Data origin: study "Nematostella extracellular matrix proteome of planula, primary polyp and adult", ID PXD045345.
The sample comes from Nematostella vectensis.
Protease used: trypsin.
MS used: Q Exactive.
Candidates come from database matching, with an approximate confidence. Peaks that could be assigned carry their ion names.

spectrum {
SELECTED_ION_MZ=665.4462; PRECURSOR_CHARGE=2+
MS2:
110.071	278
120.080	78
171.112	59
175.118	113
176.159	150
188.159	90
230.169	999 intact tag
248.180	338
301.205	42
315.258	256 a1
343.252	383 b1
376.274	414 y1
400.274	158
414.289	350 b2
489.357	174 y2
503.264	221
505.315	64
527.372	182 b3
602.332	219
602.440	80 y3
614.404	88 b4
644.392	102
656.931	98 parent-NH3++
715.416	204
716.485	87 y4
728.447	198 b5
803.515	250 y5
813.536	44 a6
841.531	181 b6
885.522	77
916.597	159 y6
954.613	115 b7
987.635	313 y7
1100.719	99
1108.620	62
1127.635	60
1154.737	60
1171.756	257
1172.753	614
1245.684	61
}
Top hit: [+229.1629]-IALSNLLK[+229.1629]
Posterior probability: 0.99
Formula: C56[13C]8H114N12[15N]2O15; Monoisotopic mass: 1328.8797 Da; Intensity explained: 56%; Backbone bonds with an ion: 7 of 7; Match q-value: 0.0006; Protein match: Uncharacterized protein (NEMVEDRAFT_v1g232854, A7S833); Species: Nematostella vectensis; Order taken from the database: none